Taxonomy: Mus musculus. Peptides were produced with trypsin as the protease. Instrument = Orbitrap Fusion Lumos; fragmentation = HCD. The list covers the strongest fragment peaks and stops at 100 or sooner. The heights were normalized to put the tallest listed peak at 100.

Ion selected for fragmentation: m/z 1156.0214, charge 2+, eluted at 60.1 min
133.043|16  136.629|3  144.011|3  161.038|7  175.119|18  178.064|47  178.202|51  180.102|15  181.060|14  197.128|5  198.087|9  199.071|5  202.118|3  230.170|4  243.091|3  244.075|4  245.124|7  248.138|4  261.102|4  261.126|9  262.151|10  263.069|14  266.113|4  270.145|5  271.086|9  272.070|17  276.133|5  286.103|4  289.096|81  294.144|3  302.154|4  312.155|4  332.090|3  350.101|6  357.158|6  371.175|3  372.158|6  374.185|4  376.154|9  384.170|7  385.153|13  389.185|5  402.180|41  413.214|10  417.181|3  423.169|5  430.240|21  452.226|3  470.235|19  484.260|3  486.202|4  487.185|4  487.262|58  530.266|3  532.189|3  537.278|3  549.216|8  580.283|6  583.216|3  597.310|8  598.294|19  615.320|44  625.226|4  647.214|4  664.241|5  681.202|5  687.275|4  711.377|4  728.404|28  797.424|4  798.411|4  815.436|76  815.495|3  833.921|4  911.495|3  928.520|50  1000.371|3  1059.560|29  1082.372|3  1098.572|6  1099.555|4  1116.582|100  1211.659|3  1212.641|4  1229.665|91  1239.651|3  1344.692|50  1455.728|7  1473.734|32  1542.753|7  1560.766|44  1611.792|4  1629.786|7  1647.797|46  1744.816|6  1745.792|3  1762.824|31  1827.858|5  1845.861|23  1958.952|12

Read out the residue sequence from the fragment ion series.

Neutral precursor mass: 2310.028 Da, from m/z 1156.0214 at charge 2+.

y ions in order from the C-terminus, measured from water plus a proton (19.018):
y1 175.119: +156.101 = R
y2 262.151: +87.032 = S
y4 430.240: +168.089 = possibly A + P (order not shown)
y5 487.262: +57.022 = G
y6 615.320: +128.058 = Q
y7 728.404: +113.084 = L/I
y8 815.436: +87.032 = S
y9 928.520: +113.084 = L/I
y10 1059.560: +131.040 = M
y11 1116.582: +57.022 = G
y12 1229.665: +113.083 = L/I
y13 1344.692: +115.027 = D
y14 1473.734: +129.042 = E
y15 1560.766: +87.032 = S
y16 1647.797: +87.031 = S
y17 1762.824: +115.027 = D
Gap between the last y ion and the whole peptide (MH+): 548.21 = a stretch that the mass alone does not identify

From the N-terminus, the b series, with one proton (1.007) as its origin:
b2 289.096: +288.089 = possibly C(+57.02) + Q (order not shown)
b3 402.180: +113.084 = L/I
b4 549.216: +147.036 = M(+15.99)
b5 664.241: +115.025 = D
b 1082.372: +418.131 = a stretch that the mass alone does not identify

Partial sequence: [288.089 Da]LM[Oxidation]DSSEDLGMLSLQG[168.089 Da]SR. Each L may be isoleucine.

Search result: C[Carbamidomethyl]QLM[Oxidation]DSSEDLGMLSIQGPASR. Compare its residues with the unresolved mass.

C[Carbamidomethyl]Q accounts for the 288.089 gap (calc. 288.089).
PA accounts for the 168.089 gap (calc. 168.090).
Peptide mass: 2310.029 Da (calculated).

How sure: 99%
Annotated peaks: a1 133.04 | y1 175.12 | y2-NH3 245.12 | a2 261.10 | int. LM[Oxidation] 261.13 | y2 262.15 | int. M[Oxidation]D 263.07 | b2-H2O 271.09 | b2-NH3 272.07 | b2 289.10 | int. LGM 302.15 | int. M[Oxidation]DS-H2O 332.09 | int. M[Oxidation]DS 350.10 | a3 374.19 | int. LM[Oxidation]D 376.15 | b3-H2O 384.17 | b3-NH3 385.15 | int. QLM[Oxidation] 389.19 | b3 402.18 | y4-NH3 413.21 | int. DLGM 417.18 | y4 430.24 | y5-NH3 470.24 | y5 487.26 | b4-NH3 532.19 | b4 549.22 | y6-H2O 597.31 | y6-NH3 598.29 | y6 615.32 | b5-NH3 647.21 | b5 664.24 | b6-CH4SO 687.28 | y7-NH3 711.38 | y7 728.40 | y8-H2O 797.42 | y8-NH3 798.41 | y8 815.44 | y9-NH3 911.50 | y9 928.52 | y10 1059.56 | b9 1082.37 | y11-H2O 1098.57 | y11-NH3 1099.56 | y11 1116.58 | y12-H2O 1211.66 | y12-NH3 1212.64 | y12 1229.67 | y13 1344.69 | y14-H2O 1455.73 | y14 1473.73 | y15-H2O 1542.75 | y15 1560.77 | y16-H2O 1629.79 | y16 1647.80 | y17-H2O 1744.82 | y17-NH3 1745.79 | y17 1762.82 | y18-CH4SO 1845.86 | y19-CH4SO 1958.95